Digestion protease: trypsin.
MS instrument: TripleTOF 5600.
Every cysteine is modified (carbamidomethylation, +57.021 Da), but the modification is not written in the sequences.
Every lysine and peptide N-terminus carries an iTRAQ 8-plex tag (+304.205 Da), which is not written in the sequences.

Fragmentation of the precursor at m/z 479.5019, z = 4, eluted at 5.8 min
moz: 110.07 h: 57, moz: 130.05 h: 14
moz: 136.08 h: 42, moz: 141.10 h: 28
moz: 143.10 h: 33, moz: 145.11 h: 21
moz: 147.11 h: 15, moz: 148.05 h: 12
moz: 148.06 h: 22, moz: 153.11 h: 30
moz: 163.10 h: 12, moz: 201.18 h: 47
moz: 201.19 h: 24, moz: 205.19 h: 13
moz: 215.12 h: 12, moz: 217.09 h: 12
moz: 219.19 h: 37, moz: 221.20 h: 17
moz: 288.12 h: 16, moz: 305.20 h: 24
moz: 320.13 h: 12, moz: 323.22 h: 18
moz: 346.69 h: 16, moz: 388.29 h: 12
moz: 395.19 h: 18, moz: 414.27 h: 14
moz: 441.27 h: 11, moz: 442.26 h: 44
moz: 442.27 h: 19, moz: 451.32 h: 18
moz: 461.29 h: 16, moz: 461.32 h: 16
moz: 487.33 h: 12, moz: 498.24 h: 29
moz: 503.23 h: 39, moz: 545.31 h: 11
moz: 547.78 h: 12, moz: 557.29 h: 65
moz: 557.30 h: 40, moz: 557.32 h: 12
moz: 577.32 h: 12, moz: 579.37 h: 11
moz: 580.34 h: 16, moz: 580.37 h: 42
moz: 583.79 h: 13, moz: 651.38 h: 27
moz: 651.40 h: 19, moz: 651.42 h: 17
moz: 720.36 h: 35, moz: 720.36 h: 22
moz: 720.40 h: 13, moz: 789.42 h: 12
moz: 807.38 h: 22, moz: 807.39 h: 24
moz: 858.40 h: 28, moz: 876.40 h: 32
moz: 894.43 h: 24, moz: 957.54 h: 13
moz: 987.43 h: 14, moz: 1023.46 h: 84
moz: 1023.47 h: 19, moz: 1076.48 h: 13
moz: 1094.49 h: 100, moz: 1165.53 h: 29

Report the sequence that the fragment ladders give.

For precursor m/z 479.5019 and charge 4+: neutral mass 1913.978 Da.

b ions in order from the N-terminus, measured from a proton (1.007):
b1 442.27: +441.26 = H with the terminal +304.21
b2 557.30: +115.03 = D
b3 720.36: +163.06 = Y
b4 807.39: +87.03 = S
b5 894.43: +87.04 = S
b6 1023.47: +129.04 = E
b7 1094.49: +71.02 = A
b8 1165.53: +71.04 = A
What is left from the last b ion to MH+ less water: 731.45 = a gap, not read here

Sequence with mass gaps: HDYSSEAA[731.45].

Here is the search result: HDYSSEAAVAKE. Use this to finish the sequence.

VAK(itraq8)E weighs 731.448, for the gap of 731.45.
Peptide mass: 1913.994 Da (calculated).

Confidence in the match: very high, 99%
Peaks accounted for: 580.37 (y(2)) | 651.40 (y(3)) | 442.27 (b(1)) | 557.30 (b(2)) | 720.36 (b(3)) | 807.39 (b(4)) | 894.43 (b(5)) | 1023.47 (b(6)) | 1094.49 (b(7)) | 1165.53 (b(8)) | 130.05 (y(1)-18) | 395.19 (b(4)-18^2) | 876.40 (b(5)-18) | 503.23 (b(6)-18^2) | 1076.48 (b(7)-18) | 414.27 (a(1)) | 288.12 (internal SEA) | 136.08 (Y immonium)